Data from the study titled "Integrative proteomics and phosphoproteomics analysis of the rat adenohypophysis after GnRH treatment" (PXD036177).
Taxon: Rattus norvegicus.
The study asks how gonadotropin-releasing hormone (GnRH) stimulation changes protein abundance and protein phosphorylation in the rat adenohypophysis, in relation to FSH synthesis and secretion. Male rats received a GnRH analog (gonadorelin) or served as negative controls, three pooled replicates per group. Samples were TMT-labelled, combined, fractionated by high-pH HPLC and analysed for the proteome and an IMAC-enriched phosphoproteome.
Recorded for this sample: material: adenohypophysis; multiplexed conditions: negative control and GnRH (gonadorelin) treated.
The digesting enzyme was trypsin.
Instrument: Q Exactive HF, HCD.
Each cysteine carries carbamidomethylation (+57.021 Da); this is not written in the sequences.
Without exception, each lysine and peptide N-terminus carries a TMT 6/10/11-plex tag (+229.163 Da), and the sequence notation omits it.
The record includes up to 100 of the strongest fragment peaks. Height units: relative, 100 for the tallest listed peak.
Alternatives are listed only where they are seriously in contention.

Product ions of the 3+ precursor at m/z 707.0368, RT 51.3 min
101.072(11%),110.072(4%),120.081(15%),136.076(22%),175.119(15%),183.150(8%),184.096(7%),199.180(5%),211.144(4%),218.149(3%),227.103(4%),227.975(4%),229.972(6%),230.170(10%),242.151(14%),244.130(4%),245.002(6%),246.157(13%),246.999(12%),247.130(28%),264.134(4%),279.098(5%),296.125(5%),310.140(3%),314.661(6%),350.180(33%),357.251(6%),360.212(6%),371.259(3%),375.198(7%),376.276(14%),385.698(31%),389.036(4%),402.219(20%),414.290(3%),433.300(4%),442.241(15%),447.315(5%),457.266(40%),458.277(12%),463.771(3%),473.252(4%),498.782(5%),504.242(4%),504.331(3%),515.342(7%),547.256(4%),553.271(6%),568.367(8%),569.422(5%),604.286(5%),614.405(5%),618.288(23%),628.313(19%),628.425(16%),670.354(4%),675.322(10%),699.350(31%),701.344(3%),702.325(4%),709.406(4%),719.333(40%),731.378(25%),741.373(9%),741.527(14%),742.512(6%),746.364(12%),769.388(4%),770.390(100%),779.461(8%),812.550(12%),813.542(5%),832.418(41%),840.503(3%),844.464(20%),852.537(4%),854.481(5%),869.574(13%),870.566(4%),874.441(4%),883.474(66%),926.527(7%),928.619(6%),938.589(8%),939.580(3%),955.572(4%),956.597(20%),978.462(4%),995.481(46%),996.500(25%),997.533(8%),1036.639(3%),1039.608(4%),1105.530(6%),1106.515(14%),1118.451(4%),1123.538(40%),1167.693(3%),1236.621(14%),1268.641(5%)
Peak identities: 175.119 y1 +R; 246.157 y2 +A; 375.198 y3 +E; 504.242 y4 +E; 618.288 y5 +N; 719.333 y6 +T; 832.418 y7 +L; 995.481 y8 +Y; 1123.538 y9 +Q; 1236.621 y10 +I; 402.219 b2 +GD; 628.313 b4 +PE; 699.350 b5 +A; 770.390 b6 +A; 883.474 b7 +L; 978.462 y8-NH3; 1105.530 y9-H2O; 1106.515 y9-NH3; 553.271 y9-H2O++; 227.103 internal PE; 242.151 internal IQ; 101.072 Imm-Q; 136.076 Imm-Y; 230.170 intact tag
Peptide: GDPEAALIQYLTNEEAR (confident)
Modifications: only the fixed ones | Formula: C89[13C]4H148N23[15N]O32 | Precursor error: +4.2 ppm | Explained intensity: 47% | Bond coverage: 14 of 16 | Order not shown by the fragments: G1-D2, P3-E4